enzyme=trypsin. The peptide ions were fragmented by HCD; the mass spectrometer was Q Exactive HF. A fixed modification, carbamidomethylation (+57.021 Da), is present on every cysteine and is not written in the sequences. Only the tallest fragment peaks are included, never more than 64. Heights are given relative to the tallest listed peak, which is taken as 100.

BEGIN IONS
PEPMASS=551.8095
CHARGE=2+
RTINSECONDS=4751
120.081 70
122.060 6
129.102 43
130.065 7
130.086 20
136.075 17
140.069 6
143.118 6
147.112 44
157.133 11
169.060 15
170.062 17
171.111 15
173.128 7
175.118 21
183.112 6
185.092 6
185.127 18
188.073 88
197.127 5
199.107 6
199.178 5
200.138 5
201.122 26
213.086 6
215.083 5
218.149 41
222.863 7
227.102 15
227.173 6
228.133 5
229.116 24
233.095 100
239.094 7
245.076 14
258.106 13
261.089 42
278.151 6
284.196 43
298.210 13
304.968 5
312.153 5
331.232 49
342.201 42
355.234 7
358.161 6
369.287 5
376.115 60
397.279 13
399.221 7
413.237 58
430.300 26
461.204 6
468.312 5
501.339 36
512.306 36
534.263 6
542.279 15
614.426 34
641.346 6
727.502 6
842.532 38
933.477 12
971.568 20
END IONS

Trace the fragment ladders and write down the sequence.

The precursor ion (m/z 551.8095, charge 2+) has a neutral mass of 1101.604 Da.

The y series goes from the C-terminus, and its starting value is water plus a proton (19.018):
y1 147.112: +128.094 = K
y2 218.149: +71.037 = A
y3 331.232: +113.083 = L/I
y4 430.300: +99.068 = V
y5 501.339: +71.039 = A
y6 614.426: +113.087 = L/I
y7 727.502: +113.076 = L/I
y8 842.532: +115.030 = D
y9 971.568: +129.036 = E
End of the y ladder to MH+: 131.04 = M

Series: b; read from: N-terminus; start: a proton (1.007):
b2 261.089: +260.082 = a gap that could be E + M
b3 376.115: +115.026 = D

The peptide that matches is MEDILAVLAK, with a calculated mass of 1101.610 Da. The masses do not tell L from I, so that choice is not read from the ladders.

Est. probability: 99%
Annotated peaks:
129.102 y1-H2O
130.086 y1-NH3
143.118 internal AV-CO
147.112 y1
157.133 internal LA-CO
171.111 internal AV
185.127 internal LA
199.178 internal IL-CO
200.138 y2-H2O
201.122 y2-NH3
218.149 y2
227.173 internal IL
229.116 internal DI
233.095 a2
245.076 internal ED
261.089 b2
284.196 internal LAV
298.210 internal ILA
331.232 y3
342.201 internal DIL
355.234 internal AVLA
358.161 internal EDI
376.115 b3
397.279 internal ILAV
413.237 internal DILA
430.300 y4
501.339 y5
614.426 y6
727.502 y7
842.532 y8
971.568 y9